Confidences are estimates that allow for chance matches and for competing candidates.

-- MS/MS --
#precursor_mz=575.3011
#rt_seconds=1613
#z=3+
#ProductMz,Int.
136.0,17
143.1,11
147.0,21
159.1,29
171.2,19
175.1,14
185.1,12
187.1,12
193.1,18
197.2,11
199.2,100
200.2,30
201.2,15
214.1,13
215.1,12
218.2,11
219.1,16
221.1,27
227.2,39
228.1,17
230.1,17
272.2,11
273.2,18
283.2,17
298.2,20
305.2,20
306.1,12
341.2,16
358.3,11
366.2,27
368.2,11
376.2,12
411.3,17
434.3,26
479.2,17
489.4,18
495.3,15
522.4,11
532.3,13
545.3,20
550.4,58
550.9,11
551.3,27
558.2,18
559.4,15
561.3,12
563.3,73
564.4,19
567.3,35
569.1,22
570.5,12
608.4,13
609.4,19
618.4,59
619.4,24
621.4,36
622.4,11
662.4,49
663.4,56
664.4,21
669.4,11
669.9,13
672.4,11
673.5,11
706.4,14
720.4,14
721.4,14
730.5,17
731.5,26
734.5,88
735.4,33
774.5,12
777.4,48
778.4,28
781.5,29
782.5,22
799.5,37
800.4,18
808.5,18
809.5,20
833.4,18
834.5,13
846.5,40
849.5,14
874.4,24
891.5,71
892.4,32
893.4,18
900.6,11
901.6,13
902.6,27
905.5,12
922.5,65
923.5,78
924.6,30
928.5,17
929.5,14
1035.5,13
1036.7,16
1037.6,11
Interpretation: IDHIAIAVNDVEESAK (high, 99%)
Formula: C74H122N20O27
Theoretical neutral mass: 1722.8788 Da
Share of listed intensity explained: 29%
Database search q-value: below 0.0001
Protein match: Glyoxalase/bleomycin resistance protein/dioxygenase (Nmar_0953, A9A2D8)
Protein positions: 3-18
Protein's organism: Nitrosopumilus maritimus
Observed mass: 1722.881 Da
Order taken from the database: I1-H3, A15-K16
Fragment ions: 218.2 [y2]; 305.2 [y3]; 366.2 [b3]; 434.3 [y4]; 479.2 [b4]; 545.3 [y5-18]; 550.4 [b5]; 563.3 [y5]; 564.4 [y5 13C]; 662.4 [y6]; 663.4 [b6]; 664.4 [b6 13C]; 734.5 [b7]; 735.4 [b7 13C]; 777.4 [y7]; 778.4 [y7 13C]; 891.5 [y8]; 892.4 [y8 13C]

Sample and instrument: The material is from Nitrosopumilus maritimus SCM1. Conditions of this sample: strain: SCM1; material: whole cells; medium: trace metal clean medium with 1 mM ammonia. Cleaved with trypsin. Measurements were performed with Orbitrap Fusion as the instrument. Expect fragment mass errors of up to 0.5 m/z.